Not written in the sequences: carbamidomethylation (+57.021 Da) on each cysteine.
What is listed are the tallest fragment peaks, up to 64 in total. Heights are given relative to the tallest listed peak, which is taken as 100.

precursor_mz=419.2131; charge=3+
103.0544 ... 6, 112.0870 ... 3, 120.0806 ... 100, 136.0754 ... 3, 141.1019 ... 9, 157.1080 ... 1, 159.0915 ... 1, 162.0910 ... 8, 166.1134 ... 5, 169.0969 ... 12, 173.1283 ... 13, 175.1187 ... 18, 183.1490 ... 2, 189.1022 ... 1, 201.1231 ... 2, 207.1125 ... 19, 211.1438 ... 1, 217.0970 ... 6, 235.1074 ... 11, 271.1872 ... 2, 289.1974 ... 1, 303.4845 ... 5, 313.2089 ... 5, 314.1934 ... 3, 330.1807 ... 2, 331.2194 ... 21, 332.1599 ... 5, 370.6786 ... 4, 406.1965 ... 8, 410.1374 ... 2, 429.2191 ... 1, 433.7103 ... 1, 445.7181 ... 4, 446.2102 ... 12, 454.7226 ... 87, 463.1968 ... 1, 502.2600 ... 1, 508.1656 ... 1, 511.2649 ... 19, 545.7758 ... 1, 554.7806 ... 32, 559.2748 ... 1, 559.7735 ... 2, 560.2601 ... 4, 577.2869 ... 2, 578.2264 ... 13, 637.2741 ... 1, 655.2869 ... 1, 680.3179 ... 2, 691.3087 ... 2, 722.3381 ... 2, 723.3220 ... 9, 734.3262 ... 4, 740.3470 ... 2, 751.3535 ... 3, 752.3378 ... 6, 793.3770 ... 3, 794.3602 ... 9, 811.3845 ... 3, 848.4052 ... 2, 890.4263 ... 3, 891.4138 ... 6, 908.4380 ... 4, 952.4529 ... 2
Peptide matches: {"FSLPAYMDRR": "high, 99%"}
Modified residues: none | Calculated monoisotopic mass: 1254.6179 Da | Error: -0.4 ppm | Share of listed intensity explained: 92% | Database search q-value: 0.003 | Species: Homo sapiens | Precursor neutral mass: 1254.617 Da | Termini: one end was not made by the enzyme
Peak annotations: 112.0870 [imm(R-NH3)]; 120.0806 [imm(F)]; 136.0754 [imm(Y)]; 141.1019 [int PA-CO]; 157.1080 [y1-H2O]; 166.1134 [y2²⁺]; 169.0969 [int PA]; 173.1283 [int SL-CO]; 175.1187 [y1]; 183.1490 [int LP-CO]; 201.1231 [int SL]; 207.1125 [a2]; 211.1438 [int LP]; 217.0970 [b2-H2O]; 235.1074 [b2]; 303.4845 [y7³⁺]; 313.2089 [y2-H2O]; 314.1934 [y2-NH3]; 330.1807 [b3-H2O]; 331.2194 [y2]; 332.1599 [int PAY]; 370.6786 [y5²⁺]; 406.1965 [y6²⁺]; 410.1374 [int YMD]; 429.2191 [y3-NH3]; 445.7181 [y7-H2O²⁺]; 446.2102 [y7-NH3²⁺]; 454.7226 [y7²⁺]; 463.1968 [int PAYM]; 502.2600 [y8-H2O²⁺]; 511.2649 [y8²⁺]; 545.7758 [y9-H2O²⁺]; 554.7806 [y9²⁺]; 559.2748 [y4-H2O]; 560.2601 [y4-NH3]; 577.2869 [y4]; 578.2264 [int PAYMD]; 722.3381 [y5-H2O]; 723.3220 [y5-NH3]; 734.3262 [int PAYMDR]; 740.3470 [y5]; 793.3770 [y6-H2O]; 794.3602 [y6-NH3]; 811.3845 [y6]; 890.4263 [y7-H2O]; 891.4138 [y7-NH3]; 908.4380 [y7]

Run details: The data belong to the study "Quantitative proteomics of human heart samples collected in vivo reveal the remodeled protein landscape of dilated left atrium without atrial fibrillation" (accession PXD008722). The specimen is from Homo sapiens. Recorded for this sample: material: right atrium biopsy; clinical group: mitral valve regurgitation; fraction: 11. Enzymatic digestion was performed using trypsin. Instrument = Q Exactive; fragmentation = HCD.